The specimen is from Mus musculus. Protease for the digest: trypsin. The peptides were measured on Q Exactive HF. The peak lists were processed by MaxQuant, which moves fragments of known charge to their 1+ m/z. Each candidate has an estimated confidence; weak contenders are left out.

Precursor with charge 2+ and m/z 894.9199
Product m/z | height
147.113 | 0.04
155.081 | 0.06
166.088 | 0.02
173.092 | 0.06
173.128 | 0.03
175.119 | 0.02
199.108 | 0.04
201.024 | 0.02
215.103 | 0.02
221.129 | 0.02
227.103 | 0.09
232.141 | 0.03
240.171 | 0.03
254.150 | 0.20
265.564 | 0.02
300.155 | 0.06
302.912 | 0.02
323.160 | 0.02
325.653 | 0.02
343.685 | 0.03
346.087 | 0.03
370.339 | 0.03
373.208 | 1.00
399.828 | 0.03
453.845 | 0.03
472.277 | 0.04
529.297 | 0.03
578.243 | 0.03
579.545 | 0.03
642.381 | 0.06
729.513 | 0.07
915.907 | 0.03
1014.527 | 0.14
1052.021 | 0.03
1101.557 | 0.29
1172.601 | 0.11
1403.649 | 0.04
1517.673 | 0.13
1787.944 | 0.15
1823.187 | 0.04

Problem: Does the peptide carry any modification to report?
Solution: Modifications to report: none.

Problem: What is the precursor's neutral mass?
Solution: 1787.825 Da, from (m/z − 1.00728) × 2.

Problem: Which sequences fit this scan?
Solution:
1. ATVDDDASGWELGVPEK, probability 0.99

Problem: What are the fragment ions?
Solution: 373.208 [y3], 1101.557 [y10], 254.150 [b3-H2O], 1014.527 [y9], 1517.673 [y14], 1172.601 [y11], 227.103 [int PE], 642.381 [y6], 155.081 [b2-H2O], 300.155 [int ELG], 173.092 [b2], 199.108 [int PE-CO], 147.113 [y1], 472.277 [y4], 529.297 [y5], 346.087 [int DDD], 215.103 [int VD]

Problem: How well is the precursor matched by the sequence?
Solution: The error is +2.2 ppm, given a calculated m/z of 894.9180.

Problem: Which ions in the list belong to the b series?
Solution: b2.

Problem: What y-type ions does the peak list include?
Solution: y1, y3, y4, y5, y6, y9, y10, y11 and y14.

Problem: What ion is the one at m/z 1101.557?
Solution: m/z 1101.557 corresponds to y10, i.e. the last 10 residues (SGWELGVPEK), charge 1+.